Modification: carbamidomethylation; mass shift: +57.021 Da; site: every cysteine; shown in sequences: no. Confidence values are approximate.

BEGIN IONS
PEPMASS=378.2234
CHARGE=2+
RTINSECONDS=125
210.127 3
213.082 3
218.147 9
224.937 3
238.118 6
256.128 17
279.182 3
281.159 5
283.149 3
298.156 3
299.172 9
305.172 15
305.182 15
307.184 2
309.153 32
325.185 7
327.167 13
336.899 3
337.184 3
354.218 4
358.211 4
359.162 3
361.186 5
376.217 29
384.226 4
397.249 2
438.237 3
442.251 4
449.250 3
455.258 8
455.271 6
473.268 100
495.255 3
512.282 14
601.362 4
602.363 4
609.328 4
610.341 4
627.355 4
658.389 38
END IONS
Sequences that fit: {"PGKPASAK": "almost certain, 99%"}
Formula: C33H58N10O10
Error: -2.0 ppm
Protein's organism: Caulobacter vibrioides
Measured neutral mass: 754.432 Da
Stretches of unproven order: none
Ions assigned:
- y5, 473.268
- y7, 658.389
- y4, 376.217
- PAS internal, 256.128
- y3, 305.182
- b7^2+, 305.172
- y2, 218.147
- y5-18, 455.258
- PAS-18 internal, 238.118
- y4-18, 358.211
- y6, 601.362
- b7, 609.328

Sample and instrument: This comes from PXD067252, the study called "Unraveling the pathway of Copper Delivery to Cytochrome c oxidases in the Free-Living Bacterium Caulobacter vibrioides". In terms of species, the sample is from Caulobacter vibrioides NA1000. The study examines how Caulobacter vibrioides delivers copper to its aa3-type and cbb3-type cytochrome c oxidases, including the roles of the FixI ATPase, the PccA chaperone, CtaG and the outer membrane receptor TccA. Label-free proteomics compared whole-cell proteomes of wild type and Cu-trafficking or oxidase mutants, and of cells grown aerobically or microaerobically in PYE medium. Experimental condition: strain: NA1000; material: whole cells. Proteins were digested with trypsin. The spectra were recorded on timsTOF Pro.